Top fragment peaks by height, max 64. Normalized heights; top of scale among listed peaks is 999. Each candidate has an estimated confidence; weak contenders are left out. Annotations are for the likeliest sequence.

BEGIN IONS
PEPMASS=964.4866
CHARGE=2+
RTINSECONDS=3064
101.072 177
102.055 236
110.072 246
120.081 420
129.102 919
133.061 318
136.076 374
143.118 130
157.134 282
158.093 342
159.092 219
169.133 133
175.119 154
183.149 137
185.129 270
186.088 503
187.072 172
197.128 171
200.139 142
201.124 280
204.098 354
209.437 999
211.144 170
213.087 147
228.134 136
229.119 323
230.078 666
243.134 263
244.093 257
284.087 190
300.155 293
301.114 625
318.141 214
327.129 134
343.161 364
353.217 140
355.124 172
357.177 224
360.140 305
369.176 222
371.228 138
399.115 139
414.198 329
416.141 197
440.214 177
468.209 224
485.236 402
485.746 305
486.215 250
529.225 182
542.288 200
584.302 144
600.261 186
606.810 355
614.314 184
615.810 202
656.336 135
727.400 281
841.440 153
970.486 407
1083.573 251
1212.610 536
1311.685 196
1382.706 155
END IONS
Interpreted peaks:
133.061,y1 +N
204.098,y2 +A
318.141,y3 +N
371.228,b3 +KLE
614.314,b5 +QD
727.400,b6 +I
841.440,b7 +N
970.486,b8 +E
485.746,b8^2
1083.573,b9 +L
542.288,b9^2
1212.610,b10 +E
606.810,b10^2
1311.685,b11 +V
656.336,b11^2
1382.706,b12 +A
186.088,y2-H2O
187.072,y2-NH3
301.114,y3-NH3
416.141,y4-NH3
529.225,y5-NH3
600.261,y6-NH3
353.217,b3-H2O
300.155,internal EVA
343.161,internal DIN
357.177,internal QDI
414.198,internal ALDN
101.072,Imm-Q
102.055,Imm-E
Top candidate: KLEQDINELEVALDNAN (near certain, 99%)
Modified residues: none
Molecular formula: C81H134N22O32
Calculated mass: 1926.9535 Da
Intensity explained: 44%
Backbone bonds with an ion: 12 of 16
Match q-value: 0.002
Order not shown by the fragments: K1-E3, Q4-D5, L13-D14

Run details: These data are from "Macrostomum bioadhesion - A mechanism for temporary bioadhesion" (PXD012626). Origin (species): Macrostomum lignano. Recorded for this sample: strain: DV1. Digest: trypsin. How were the spectra acquired? On Q Exactive, using HCD.